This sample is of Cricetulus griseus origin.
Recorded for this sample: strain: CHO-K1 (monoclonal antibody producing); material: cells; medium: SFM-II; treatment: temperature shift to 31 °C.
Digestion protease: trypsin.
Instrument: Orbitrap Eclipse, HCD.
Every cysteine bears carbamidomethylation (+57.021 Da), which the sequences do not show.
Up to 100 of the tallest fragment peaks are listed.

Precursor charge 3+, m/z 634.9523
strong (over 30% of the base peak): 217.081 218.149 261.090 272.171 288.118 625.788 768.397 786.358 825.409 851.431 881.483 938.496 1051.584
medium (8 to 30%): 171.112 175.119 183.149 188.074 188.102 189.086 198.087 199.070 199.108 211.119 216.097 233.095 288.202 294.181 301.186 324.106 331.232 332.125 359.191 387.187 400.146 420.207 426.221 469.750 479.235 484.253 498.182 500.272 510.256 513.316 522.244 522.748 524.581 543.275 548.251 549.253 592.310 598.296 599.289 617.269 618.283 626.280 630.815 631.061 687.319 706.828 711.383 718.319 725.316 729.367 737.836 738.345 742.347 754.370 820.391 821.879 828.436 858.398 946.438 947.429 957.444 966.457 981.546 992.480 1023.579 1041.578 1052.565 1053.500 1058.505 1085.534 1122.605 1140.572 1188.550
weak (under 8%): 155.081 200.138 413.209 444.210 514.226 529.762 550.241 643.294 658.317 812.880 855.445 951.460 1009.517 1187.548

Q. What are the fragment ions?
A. 175.119 = y1, 820.391 = y7, 957.444 = y8, 479.235 = y8++, 1058.505 = y9, 529.762 = y9++, 1187.548 = y10, 687.319 = y11++, 737.836 = y12++, 786.358 = y13++, 524.581 = y13+++, 821.879 = y14++, 261.090 = b2, 332.125 = b3, 812.880 = y14-H2O++, 233.095 = a2, 1188.550 = y10 iso1

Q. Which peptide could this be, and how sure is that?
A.
- MEAPTWETHGNLMTER - 99%
Probable second peptide in the scan: ARPELEELLAK, 2+, precursor 634.86. Ions: 218.149 = y2, 331.232 = y3, 825.409 = b7, 938.496 = b8, 1041.578 = y9, 1122.605 = b10